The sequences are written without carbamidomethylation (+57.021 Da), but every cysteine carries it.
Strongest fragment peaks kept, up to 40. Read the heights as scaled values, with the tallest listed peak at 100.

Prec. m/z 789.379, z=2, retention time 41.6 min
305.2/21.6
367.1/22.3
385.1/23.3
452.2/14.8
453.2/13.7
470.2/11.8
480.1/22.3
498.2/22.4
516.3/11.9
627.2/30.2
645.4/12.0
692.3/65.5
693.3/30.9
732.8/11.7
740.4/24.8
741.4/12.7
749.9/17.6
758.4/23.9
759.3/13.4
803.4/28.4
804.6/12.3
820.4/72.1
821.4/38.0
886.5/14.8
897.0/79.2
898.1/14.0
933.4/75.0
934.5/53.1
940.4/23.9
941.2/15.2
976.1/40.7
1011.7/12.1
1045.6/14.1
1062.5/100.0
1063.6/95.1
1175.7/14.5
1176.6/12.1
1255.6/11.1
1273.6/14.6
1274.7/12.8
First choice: EGDTIELQCQVTGK [0.90]
Elemental formula: C64H108N18O26S; Intensity explained: 66%; Bonds covered: 6 of 13; Measured neutral mass: 1576.743 Da
Ion assignments: 1062.5 (y9); 933.4 (y8); 820.4 (y7); 692.3 (y6); 934.5 (y8 M+1); 821.4 (y7 M+1); 693.3 (y6 M+1); 627.2 (b6-H2O); 803.4 (y7-NH3); 740.4 (b7-H2O); 758.4 (b7); 385.1 (b4-H2O); 498.2 (b5-H2O); 305.2 (y3); 886.5 (b8); 1273.6 (b11); 1175.7 (y10); 1045.6 (y9-NH3); 759.3 (b7 M+1); 1274.7 (b11 M+1); 741.4 (b7-H2O M+1); 804.6 (y7-NH3 M+1); 1176.6 (y10 M+1); 645.4 (b6); 516.3 (b5); 1255.6 (b11-H2O)

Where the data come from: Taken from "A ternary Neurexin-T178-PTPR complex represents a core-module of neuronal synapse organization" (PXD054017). The study's record names Mus musculus and Rattus norvegicus. Sample conditions: material: brain membrane fraction; treatment: affinity purification with anti-GBRA1; method: Orbitrap Elite, CID top10. Protease for the digest: trypsin. Expect fragment mass errors of up to 0.5 m/z.